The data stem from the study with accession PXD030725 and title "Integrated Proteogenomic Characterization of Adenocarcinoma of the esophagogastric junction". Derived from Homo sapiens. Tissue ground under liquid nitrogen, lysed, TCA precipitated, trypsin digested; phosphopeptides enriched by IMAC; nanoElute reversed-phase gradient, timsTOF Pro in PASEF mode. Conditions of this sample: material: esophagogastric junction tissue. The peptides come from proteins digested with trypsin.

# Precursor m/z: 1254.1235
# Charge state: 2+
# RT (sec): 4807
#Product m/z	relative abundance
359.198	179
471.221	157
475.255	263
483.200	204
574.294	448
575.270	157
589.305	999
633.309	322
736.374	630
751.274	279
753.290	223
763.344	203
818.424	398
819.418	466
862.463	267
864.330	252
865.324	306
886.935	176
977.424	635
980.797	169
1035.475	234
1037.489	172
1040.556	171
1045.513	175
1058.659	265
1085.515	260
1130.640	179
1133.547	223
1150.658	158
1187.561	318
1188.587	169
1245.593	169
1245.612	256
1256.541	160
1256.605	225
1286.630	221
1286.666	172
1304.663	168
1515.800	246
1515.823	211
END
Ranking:
1. (pyro)-QLLHNFPPDQLTSSGAPFWSGPK: 90%
Modifications: cyclisation to pyroglutamate on the N-terminus | Elemental formula: C117H167N29O33 | Calculated mass: 2506.2281 Da | Mass error: +1.7 ppm | Explained intensity: 33% | Cleavages seen: 7 of 22 | Observed mass: 2506.232 Da
Fragment ions: 574.294: y5+, 818.424: y7+ +PF, 1085.515: y20++, 589.305: b5+, 736.374: b6+ +F, 1045.513: b9+ +PPD, 1286.666: b11+ +QL, 1133.547: y21-NH3++, 1245.612: p-NH3++